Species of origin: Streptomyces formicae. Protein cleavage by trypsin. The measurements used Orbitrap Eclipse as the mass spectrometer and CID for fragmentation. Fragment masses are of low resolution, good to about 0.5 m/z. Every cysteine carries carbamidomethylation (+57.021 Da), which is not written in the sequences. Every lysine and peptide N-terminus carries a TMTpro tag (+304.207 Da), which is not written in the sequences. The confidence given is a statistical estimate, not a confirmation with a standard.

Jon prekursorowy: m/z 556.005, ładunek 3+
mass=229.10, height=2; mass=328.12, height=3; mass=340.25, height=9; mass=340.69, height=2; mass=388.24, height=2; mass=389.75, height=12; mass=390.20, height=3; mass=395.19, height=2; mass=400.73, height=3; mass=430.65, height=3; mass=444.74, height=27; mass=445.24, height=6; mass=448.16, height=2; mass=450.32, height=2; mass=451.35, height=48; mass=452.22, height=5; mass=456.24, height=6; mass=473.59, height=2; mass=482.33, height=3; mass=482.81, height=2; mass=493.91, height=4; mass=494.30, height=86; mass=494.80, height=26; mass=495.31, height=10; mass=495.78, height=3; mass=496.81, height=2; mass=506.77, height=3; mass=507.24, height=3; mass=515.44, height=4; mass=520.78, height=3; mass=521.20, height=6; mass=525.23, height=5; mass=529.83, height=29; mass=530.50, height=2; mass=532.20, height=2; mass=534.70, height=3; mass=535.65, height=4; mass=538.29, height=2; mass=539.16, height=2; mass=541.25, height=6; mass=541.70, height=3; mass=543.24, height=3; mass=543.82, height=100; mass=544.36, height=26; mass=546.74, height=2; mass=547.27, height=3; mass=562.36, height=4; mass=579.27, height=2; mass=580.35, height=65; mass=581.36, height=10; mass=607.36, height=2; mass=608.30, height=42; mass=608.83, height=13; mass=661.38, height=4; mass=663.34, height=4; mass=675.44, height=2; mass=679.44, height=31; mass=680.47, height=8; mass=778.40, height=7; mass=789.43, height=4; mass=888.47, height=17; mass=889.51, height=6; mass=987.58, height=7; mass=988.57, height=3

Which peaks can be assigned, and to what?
{"340.25": "y3(2+)", "389.75": "y4(2+)", "395.19": "b6(2+)", "444.74": "b7(2+)", "451.35": "y1", "452.22": "y1 13C", "494.30": "b8(2+)", "543.82": "b9(2+)", "562.36": "y2-18", "580.35": "y2", "581.36": "y2 13C", "608.30": "b10(2+)", "661.38": "y3-18", "675.44": "b4", "679.44": "y3", "680.47": "y3 13C", "778.40": "y4", "789.43": "b6", "888.47": "b7", "889.51": "b7 13C", "987.58": "b8", "988.57": "b8 13C"}

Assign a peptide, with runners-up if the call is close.
AGLEGGVVVEK
Conf.: 99%
Competing matches: none found

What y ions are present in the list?
y1, y2, y3 and y4.

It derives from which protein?
Chaperonin GroEL (groEL, A0A291QB28), residues 455 to 465.

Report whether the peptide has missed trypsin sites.
None were missed.